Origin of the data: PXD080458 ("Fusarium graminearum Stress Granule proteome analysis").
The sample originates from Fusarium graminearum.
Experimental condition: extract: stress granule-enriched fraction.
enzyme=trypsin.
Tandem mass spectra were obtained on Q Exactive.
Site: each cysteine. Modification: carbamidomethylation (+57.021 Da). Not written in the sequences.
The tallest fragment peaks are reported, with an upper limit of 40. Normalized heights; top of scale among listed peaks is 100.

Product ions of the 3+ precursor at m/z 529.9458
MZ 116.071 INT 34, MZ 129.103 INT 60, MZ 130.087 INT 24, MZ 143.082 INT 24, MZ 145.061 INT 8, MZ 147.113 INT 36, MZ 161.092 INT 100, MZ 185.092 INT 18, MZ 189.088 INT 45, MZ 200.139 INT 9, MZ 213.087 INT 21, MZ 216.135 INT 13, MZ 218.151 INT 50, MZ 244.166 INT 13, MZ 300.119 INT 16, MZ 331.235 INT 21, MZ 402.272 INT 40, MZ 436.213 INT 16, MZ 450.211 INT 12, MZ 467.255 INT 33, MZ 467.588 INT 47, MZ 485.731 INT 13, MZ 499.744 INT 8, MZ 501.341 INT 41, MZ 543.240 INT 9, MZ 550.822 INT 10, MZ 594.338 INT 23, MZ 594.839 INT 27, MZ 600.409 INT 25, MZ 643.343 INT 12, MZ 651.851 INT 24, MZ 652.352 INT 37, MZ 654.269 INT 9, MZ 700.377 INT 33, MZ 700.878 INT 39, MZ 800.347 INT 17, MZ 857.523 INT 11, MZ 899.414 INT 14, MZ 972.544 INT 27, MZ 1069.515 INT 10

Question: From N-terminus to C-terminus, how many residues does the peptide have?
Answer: Its length is 15 residues.

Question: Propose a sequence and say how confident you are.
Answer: TSPDSKDEQVVALAK
Posterior probability: 0.99

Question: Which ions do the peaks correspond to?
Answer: y1-H2O = 129.10; y1-NH3 = 130.09; y1 = 147.11; a2 = 161.09; internal SP = 185.09; b2 = 189.09; y2-H2O = 200.14; internal PD = 213.09; internal SK = 216.14; y2 = 218.15; internal SPD = 300.12; y3 = 331.24; y4 = 402.27; y13^3+ = 467.26; y13^3+ M+1 = 467.59; y5 = 501.34; internal PDSKD = 543.24; y10^2+ = 550.82; y11^2+ = 594.34; y11^2+ M+1 = 594.84; y6 = 600.41; y12-NH3^2+ = 643.34; y12^2+ = 651.85; y12^2+ M+1 = 652.35; y13^2+ = 700.38; y13^2+ M+1 = 700.88; y9 = 972.54